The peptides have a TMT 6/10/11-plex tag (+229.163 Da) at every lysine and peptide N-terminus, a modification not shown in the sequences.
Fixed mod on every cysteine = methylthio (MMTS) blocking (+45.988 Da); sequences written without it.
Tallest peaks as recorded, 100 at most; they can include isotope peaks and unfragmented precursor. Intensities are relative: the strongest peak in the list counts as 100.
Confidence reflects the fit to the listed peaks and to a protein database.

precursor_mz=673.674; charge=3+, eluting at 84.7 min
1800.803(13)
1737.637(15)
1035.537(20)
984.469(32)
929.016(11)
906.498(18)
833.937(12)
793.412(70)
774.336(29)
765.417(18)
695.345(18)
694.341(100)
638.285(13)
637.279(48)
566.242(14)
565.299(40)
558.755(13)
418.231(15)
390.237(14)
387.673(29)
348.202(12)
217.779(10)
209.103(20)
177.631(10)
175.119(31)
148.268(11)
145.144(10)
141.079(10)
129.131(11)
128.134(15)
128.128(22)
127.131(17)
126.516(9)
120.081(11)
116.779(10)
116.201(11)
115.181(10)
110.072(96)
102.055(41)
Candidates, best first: {"GMFEVLEPLHAMMER": "high, 99%"}
PTMs: only the fixed ones; Elemental formula: C86[13C]4H144N21[15N]O24S3; Intensity explained: 83%; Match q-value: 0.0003; Taxon: Oryctolagus cuniculus; Measured neutral mass: 2018.000 Da; Stretches of unproven order: G1-M2, P8-L9, M12-E14
Marked peaks: [(694.341, "b4"), (110.072, "imm H"), (793.412, "b5"), (637.279, "y5"), (102.055, "imm E"), (565.299, "b3"), (984.469, "y8"), (175.119, "y1"), (387.673, "y6++"), (774.336, "y6"), (128.128, "tag reporter"), (209.103, "internal HA"), (1035.537, "b7"), (906.498, "b6"), (765.417, "a5"), (695.345, "b4 isotope"), (127.131, "tag reporter"), (418.231, "b2"), (128.134, "tag reporter"), (390.237, "a2"), (566.242, "y4"), (638.285, "y5 isotope"), (348.202, "internal PLH"), (129.131, "tag reporter"), (120.081, "imm F")]

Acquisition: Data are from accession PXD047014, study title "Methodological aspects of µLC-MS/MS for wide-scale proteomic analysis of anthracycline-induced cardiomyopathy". Derived from Oryctolagus cuniculus. Proteins were subjected to digestion with trypsin. Fragmentation was carried out by HCD, with Q Exactive as the instrument.